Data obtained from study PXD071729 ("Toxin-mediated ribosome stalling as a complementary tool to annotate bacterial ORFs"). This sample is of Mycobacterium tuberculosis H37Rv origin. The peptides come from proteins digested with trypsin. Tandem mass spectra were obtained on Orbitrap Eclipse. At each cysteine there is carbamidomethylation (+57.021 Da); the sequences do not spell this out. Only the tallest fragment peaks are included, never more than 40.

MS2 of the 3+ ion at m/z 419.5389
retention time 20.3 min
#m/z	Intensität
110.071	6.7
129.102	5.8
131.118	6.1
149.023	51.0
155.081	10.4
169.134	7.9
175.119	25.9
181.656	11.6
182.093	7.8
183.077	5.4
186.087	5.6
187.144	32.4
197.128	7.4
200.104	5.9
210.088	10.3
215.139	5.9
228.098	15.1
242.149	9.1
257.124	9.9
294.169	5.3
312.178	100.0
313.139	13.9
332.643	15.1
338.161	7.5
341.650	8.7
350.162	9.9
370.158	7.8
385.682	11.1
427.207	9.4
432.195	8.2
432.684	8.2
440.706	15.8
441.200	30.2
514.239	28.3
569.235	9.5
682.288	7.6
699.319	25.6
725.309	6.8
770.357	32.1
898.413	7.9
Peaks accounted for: 175.119 y(1) +R, 312.178 y(2) +H, 427.207 y(3) +D, 514.239 y(4) +S, 699.319 y(6) +GQ, 350.162 y(6)^2, 770.357 y(7) +A, 385.682 y(7)^2, 898.413 y(8) +Q, 294.169 y(2)-H2O, 313.139 y(5)-NH3^2, 682.288 y(6)-NH3, 341.650 y(6)-NH3^2, 440.706 y(8)-H2O^2, 441.200 y(8)-NH3^2, 228.098 b(3)-H2O, 186.087 GQ internal, 187.144 TL-CO internal, 197.128 TL-H2O internal, 200.104 QA internal, 215.139 TL internal, 242.149 LQ internal, 257.124 QAG internal, 110.071 immonium H
Top candidate: GSTLQAGQSDHR [firm, 99%]
Elemental formula: C49H81N19O20; Monoisotopic mass: 1255.5905 Da; Precursor error: +3.5 ppm; Cleavages seen: 7 of 11; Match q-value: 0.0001; Taxon: Mycobacterium tuberculosis; Precursor neutral mass: 1255.595 Da; Order not shown by the fragments: G1-L4, G7-Q8